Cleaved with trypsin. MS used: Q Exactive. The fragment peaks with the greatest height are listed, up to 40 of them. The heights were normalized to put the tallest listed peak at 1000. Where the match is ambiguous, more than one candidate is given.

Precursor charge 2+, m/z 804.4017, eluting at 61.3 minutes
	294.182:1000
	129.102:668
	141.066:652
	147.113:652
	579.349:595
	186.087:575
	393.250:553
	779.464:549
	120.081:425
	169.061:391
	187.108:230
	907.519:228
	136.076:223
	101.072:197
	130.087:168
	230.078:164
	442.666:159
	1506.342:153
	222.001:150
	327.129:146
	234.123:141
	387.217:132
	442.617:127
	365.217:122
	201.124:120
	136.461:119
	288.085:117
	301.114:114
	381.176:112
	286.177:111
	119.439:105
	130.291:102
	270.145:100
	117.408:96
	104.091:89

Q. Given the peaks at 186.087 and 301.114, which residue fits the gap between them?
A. The spacing of 115.027 matches aspartate (D), whose residue mass is 115.027.

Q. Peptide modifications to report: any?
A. None to report.

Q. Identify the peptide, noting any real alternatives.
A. ANDDDGIQSISVVFK (0.99)

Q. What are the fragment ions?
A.
  147.113 y1
  294.182 y2
  393.250 y3
  579.349 y5
  779.464 y7
  907.519 y8
  186.087 b2
  301.114 b3
  129.102 y1-H2O
  130.087 y1-NH3
  169.061 b2-NH3
  187.108 int. SV
  201.124 int. SI
  230.078 int. ND
  286.177 int. SVV
  288.085 int. DDG
  101.072 imm. Q
  120.081 imm. F

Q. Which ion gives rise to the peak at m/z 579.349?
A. The peak at m/z 579.349 is the ion y5, which here means the last 5 residues (SVVFK), charge 1+.

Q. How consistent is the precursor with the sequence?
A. The calculated m/z is 804.3992, so the error is +3.1 ppm.